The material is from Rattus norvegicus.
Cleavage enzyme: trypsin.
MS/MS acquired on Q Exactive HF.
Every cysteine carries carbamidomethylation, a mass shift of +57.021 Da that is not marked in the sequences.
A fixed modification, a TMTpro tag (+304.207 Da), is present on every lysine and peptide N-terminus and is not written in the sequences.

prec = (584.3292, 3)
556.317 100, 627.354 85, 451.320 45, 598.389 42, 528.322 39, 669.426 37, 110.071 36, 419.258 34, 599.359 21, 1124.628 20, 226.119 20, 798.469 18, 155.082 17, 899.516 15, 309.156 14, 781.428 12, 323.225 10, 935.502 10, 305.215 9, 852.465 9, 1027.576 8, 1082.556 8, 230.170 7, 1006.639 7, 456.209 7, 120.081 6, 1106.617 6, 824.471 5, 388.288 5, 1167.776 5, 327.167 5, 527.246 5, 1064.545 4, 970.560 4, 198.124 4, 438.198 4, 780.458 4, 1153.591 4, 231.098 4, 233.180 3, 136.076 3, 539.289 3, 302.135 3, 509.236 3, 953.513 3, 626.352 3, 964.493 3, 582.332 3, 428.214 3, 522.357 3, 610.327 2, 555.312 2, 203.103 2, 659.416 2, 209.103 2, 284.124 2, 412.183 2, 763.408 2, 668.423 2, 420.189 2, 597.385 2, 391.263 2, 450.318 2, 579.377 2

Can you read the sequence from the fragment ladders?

Precursor m/z 584.3292, charge 3+, neutral mass 1749.966 Da.

y fragments, read from the C-terminus, starting with one water and one proton (19.018):
y1 451.320: +432.302 = K(+304.21)
y2 598.389: +147.069 = F
y3 669.426: +71.037 = A
y4 798.469: +129.043 = E
y5 899.516: +101.047 = T
y6 970.560: +71.044 = A
y7 1027.576: +57.016 = G
y8 1124.628: +97.052 = P
Whole peptide (MH+) minus the last y ion: 626.35 = a gap that this step does not resolve

Here is the b series, read from the N-terminus and starting from a proton (1.007):
b1 419.258: +418.251 = N with the terminal +304.21
b2 556.317: +137.059 = H
b3 627.354: +71.037 = A
b5 781.428: +154.074 = perhaps G + P (order unknown)
b6 852.465: +71.037 = A
b7 953.513: +101.048 = T
b8 1082.556: +129.043 = E
b9 1153.591: +71.035 = A
From the final b ion to the full peptide (MH+, water subtracted): 579.37 = perhaps F + K(+304.21) (order unknown)

Calculated mass 1749.966 Da; matched peptide NHAPGATEAFK.

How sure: confident
Annotation:
451.32 y1
598.39 y2
669.43 y3
798.47 y4
899.52 y5
970.56 y6
1027.58 y7
1124.63 y8
419.26 b1
556.32 b2
627.35 b3
781.43 b5
852.47 b6
953.51 b7
1082.56 b8
1153.59 b9
780.46 y4-H2O
1106.62 y8-H2O
539.29 b2-NH3
610.33 b3-NH3
935.50 b7-H2O
1064.55 b8-H2O
391.26 a1
528.32 a2
599.36 a3
824.47 a6
155.08 int. PG
203.10 int. TE-CO
209.10 int. HA
226.12 int. APG
231.10 int. TE
284.12 int. ATE-H2O
302.14 int. ATE
327.17 int. PGAT
456.21 int. PGATE
527.25 int. PGATEA
110.07 Imm-H
120.08 Imm-F
305.22 tag ion